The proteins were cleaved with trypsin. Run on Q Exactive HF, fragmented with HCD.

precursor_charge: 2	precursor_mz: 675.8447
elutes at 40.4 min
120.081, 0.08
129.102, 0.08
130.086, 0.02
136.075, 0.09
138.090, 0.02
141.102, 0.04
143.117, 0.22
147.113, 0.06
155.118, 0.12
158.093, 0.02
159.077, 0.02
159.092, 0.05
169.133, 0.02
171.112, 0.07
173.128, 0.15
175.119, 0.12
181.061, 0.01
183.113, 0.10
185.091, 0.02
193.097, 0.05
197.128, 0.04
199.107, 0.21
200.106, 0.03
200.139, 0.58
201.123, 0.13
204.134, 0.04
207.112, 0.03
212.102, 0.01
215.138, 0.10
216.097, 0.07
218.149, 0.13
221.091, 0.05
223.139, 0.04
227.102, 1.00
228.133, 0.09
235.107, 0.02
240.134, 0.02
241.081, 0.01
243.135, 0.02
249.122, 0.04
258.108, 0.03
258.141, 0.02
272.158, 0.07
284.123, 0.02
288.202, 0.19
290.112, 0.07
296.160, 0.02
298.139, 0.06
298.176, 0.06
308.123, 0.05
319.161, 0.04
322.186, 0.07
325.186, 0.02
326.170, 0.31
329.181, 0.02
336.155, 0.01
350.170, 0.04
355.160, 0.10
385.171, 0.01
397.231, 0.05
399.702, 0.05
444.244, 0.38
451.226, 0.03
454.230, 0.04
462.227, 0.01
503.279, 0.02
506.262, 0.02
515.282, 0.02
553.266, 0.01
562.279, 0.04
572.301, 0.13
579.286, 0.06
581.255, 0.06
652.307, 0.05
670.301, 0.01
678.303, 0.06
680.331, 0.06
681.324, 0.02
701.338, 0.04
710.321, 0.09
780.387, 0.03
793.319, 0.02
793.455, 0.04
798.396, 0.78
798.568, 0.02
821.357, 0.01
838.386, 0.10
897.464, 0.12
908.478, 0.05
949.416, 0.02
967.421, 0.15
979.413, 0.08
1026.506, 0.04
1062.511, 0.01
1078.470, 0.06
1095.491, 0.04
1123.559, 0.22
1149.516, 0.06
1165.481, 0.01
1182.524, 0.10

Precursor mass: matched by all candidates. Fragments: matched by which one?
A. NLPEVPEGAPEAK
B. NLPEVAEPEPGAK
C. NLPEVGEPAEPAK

The answer is A.

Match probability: 99%
Assignments: 129.10 [y1-H2O]; 130.09 [y1-NH3]; 147.11 [y1]; 200.14 [a2]; 201.12 [y2-NH3]; 218.15 [y2]; 228.13 [b2]; 258.11 [internal EGA]; 284.12 [internal PEG]; 298.14 [internal APE]; 325.19 [b3]; 326.17 [internal PEV]; 329.18 [y3-H2O]; 355.16 [internal PEGA]; 399.70 [y8^2]; 444.24 [y4]; 454.23 [b4]; 515.28 [y5]; 562.28 [y11^2]; 572.30 [y6]; 581.26 [internal PEGAPE]; 701.34 [y7]; 780.39 [y8-H2O]; 798.40 [y8]; 897.46 [y9]; 1026.51 [y10]; 1123.56 [y11]
Apparently also in the isolation window: GISQEQMQEFR, charge 2, m/z 676.81; its peaks: 171.11 [b2]; 175.12 [y1]; 322.19 [y2]; 451.23 [y3]; 579.29 [y4]; 710.32 [y5]; 838.39 [y6]; 967.42 [y7]; 1095.49 [y8]; 1182.52 [y9]